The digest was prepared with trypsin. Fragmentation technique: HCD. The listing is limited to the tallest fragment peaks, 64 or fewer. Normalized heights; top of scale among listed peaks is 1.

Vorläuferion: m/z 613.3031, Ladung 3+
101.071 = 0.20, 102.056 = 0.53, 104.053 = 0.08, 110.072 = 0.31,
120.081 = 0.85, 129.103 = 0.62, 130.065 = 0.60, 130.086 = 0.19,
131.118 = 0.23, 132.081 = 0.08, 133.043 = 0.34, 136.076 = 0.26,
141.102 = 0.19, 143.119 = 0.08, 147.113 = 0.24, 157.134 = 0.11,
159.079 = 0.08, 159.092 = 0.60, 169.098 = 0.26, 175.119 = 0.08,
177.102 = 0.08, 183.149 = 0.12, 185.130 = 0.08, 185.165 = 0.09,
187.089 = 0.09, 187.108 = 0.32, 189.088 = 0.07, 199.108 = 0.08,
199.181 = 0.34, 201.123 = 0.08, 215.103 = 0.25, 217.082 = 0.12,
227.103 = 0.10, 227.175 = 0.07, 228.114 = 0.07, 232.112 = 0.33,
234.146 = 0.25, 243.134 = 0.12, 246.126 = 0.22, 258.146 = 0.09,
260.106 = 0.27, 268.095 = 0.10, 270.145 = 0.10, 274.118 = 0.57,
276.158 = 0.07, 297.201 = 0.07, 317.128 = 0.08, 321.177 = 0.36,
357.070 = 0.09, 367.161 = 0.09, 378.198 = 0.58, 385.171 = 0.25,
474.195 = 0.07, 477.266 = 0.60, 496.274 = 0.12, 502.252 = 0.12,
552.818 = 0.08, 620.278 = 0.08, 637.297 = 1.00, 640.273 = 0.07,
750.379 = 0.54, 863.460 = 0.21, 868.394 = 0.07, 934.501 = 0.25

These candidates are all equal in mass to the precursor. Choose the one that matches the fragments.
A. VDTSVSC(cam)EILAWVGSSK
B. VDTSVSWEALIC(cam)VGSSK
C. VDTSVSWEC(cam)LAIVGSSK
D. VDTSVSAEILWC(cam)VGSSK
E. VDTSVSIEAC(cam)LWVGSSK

B (VDTSVSWEALIC(cam)VGSSK).

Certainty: very high, 99%
Peak assignments:
immonium E	102.056
y(1)-H2O	129.103
y(1)-NH3	130.086
immonium C(cam)	133.043
y(1)	147.113
immonium W	159.092
a(2)	187.108
b(2)	215.103
y(2)	234.146
internal C(cam)VG	317.128
y(3)	321.177
y(4)	378.198
b(4)-H2O	385.171
internal SWEA	474.195
y(5)	477.266
b(5)	502.252
y(6)-NH3	620.278
y(6)	637.297
y(7)	750.379
y(8)	863.460
y(9)	934.501